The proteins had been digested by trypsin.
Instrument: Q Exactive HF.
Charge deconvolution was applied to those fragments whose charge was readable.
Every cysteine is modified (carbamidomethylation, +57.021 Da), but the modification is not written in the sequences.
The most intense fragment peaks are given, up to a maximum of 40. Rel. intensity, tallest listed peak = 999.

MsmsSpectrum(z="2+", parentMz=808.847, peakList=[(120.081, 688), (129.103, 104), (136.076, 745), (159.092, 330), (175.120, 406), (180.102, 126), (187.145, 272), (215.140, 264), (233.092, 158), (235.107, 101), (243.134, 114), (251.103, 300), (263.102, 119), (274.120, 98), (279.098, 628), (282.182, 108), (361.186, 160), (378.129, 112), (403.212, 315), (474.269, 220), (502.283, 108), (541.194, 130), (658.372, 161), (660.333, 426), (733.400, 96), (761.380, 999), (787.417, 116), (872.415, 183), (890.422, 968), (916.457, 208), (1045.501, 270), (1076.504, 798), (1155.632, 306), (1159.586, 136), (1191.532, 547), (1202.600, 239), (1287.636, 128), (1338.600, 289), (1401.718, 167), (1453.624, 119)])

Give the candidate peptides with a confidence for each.
YDFDWETGELGER
Estimated confidence: 0.99

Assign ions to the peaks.
y7 (761.380), y8 (890.422), y9 (1076.504), imm(Y) (136.076), imm(F) (120.081), b2 (279.098), y10 (1191.532), y6 (660.333), y1 (175.120), imm(W) (159.092), a2 (251.103), y11 (1338.600), internal EL-CO (215.140), y4 (474.269), y8-H2O (872.415), y3 (361.186), b4 (541.194), y12 (1453.624), internal DF (263.102), internal EL (243.134), internal DFD (378.129), internal DF-CO (235.107)

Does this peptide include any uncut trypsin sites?
It has none.

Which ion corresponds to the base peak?
The annotation at m/z 761.380 is y7, which stands for the last 7 residues (TGELGER), charge 1+.

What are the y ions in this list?
y1, y3, y4, y6, y7, y8, y9, y10, y11 and y12.